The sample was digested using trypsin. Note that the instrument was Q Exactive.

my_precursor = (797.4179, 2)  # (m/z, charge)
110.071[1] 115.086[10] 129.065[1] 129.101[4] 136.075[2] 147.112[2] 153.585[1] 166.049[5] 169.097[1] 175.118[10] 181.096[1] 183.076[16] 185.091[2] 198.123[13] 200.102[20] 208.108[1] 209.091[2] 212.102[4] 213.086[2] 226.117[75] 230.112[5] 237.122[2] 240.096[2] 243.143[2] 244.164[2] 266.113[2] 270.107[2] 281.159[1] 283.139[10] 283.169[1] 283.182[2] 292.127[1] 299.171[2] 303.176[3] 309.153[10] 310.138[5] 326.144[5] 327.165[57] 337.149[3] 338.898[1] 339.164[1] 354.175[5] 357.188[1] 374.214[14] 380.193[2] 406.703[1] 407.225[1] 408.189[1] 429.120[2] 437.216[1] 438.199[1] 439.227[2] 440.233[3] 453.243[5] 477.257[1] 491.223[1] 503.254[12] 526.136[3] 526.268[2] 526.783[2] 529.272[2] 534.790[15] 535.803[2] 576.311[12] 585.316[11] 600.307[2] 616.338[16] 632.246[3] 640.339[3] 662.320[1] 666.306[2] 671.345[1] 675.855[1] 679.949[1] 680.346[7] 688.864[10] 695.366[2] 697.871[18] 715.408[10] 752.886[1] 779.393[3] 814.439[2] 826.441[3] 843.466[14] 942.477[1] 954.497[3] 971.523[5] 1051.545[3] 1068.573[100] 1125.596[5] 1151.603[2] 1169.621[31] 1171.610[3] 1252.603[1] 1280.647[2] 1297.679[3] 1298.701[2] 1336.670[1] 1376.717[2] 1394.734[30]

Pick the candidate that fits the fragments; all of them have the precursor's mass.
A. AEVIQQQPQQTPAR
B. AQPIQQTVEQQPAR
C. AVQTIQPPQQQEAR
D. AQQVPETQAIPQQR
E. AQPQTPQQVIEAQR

Chosen: E (AQPQTPQQVIEAQR).

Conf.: secure
Matched peaks: 1068.573 y9 | 226.117 QP internal | 327.165 PQT internal | 1169.621 y10 | 1394.734 y12 | 200.102 b2 | 697.871 y12(2+) | 616.338 y5 | 183.076 b2-17 | 534.790 y9(2+) | 374.214 y3 | 843.466 y7 | 198.123 QP-28 internal | 503.254 y4 | 576.311 y10-18(2+) | 585.316 y10(2+) | 175.118 y1 | 309.153 PQT-18 internal | 715.408 y6 | 688.864 y12-18(2+) | 354.175 QPQ internal | 971.523 y8 | 453.243 PQQV internal | 230.112 QT internal | 212.102 QT-18 internal | 1297.679 y11 | 640.339 y11-18(2+) | 303.176 y2 | 826.441 y7-17 | 1051.545 y9-17 | 954.497 y8-17 | 1280.647 y11-17 | 1151.603 y10-18 | 1376.717 y12-18 | 695.366 PQQVIE internal | 477.257 y8-18(2+) | 752.886 y13-18(2+) | 357.188 y3-17 | 408.189 b4-17